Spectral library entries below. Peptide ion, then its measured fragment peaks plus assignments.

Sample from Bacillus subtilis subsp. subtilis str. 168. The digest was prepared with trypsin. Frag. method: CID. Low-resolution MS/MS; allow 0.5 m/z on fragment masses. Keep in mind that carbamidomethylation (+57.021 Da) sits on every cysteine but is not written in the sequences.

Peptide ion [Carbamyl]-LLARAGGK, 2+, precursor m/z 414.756
129.03	5	?
157.02	7	b1
185.15	2	?
191.10	3	?
199.18	3	?
204.14	1	y2
219.09	4	?
240.13	4	?
257.19	3	?
261.07	1	?
268.24	5	?
269.25	2	?
270.19	4	b2
272.13	2	?
280.14	2	?
285.15	5	?
322.25	3	?
326.90	10	?
332.19	2	?
335.77	2	?
336.76	13	y7 2+
341.33	3	b3
350.22	2	?
375.29	11	?
384.10	2	?
384.90	3	?
386.11	3	?
391.89	2	?
393.33	100	?
394.29	3	?
395.30	2	?
396.37	5	?
397.29	3	?
400.38	4	?
405.57	51	prec-H2O 2+
406.28	50	?
408.30	6	?
474.27	2	?
478.24	6	?
479.30	1	?
488.32	7	y5
492.35	2	?
497.35	2	b4
502.91	2	?
511.90	37	?
512.89	4	?
537.02	3	?
538.48	2	?
541.33	3	y6-H2O
542.34	2	?
543.33	20	?
544.41	7	?
547.45	4	?
559.34	25	y6
560.36	5	y6 13C
625.36	4	b6
643.46	6	?
644.52	2	?
655.45	2	?
672.42	16	y7
673.50	3	y7 13C
682.39	5	b7
683.46	2	b7 13C
700.38	4	?
Certainty: 85%